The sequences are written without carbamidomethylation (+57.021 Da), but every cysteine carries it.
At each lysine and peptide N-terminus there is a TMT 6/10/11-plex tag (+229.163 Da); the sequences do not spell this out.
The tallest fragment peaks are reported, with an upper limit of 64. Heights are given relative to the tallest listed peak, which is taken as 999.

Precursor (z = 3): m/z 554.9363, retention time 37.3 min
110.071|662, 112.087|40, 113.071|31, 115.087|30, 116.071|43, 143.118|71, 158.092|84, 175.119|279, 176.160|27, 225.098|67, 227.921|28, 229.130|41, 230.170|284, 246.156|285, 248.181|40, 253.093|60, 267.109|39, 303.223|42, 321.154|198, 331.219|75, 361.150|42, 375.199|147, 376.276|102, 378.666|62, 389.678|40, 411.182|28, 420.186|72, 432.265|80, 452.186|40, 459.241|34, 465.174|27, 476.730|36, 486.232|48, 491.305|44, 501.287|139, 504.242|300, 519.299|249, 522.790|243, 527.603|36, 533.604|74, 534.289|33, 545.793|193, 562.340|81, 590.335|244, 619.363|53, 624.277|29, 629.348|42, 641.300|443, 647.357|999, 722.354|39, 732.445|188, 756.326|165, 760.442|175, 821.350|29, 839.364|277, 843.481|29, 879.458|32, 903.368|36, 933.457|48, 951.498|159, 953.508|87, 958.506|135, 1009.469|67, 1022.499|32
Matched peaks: b5 = 647.357, H immonium = 110.071, y5 = 641.300, y4 = 504.242, y2 = 246.156, tag ion = 230.170, y1 = 175.119, y7-CH4SO = 839.364, b3 = 519.299, b4 = 590.335, y5²⁺ = 321.154, a6 = 732.445, b6 = 760.442, y6 = 756.326, y3 = 375.199, b3-H2O = 501.287, b8-CH4SO = 958.506, y1-NH3 = 158.092, a4 = 562.340, b2 = 432.265, b1 = 331.219, parent-CH4SO³⁺ = 533.604, y7-CH4SO²⁺ = 420.186, y9-CH4SO = 1009.469, int. DH-CO = 225.098, y6²⁺ = 378.666, int. DH = 253.093, a5 = 619.363, y4-H2O = 486.232, a3 = 491.305, a1 = 303.223, b5-H2O = 629.348, y2-NH3 = 229.130, y7²⁺ = 452.186, R-NH3 immonium = 112.087, int. HE = 267.109, y7 = 903.368, b8 = 1022.499, b7-CH4SO = 843.481, y5-NH3 = 624.277, y11³⁺ = 411.182
First choice: TTSAGIM(ox)DHEEAR 99%
Theoretical neutral mass: 1661.7882 Da
Backbone bonds with an ion: 12 of 12
Protein: Small ribosomal subunit protein uS8 (RPS15A, P62244)
Protein positions: 105-117
Peptide ends: one end was not made by the enzyme
Order taken from the database: none

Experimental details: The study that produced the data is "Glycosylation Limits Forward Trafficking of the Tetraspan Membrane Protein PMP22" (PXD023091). The sample originates from Homo sapiens. The peptides result from digestion with trypsin. Dissociation method: HCD.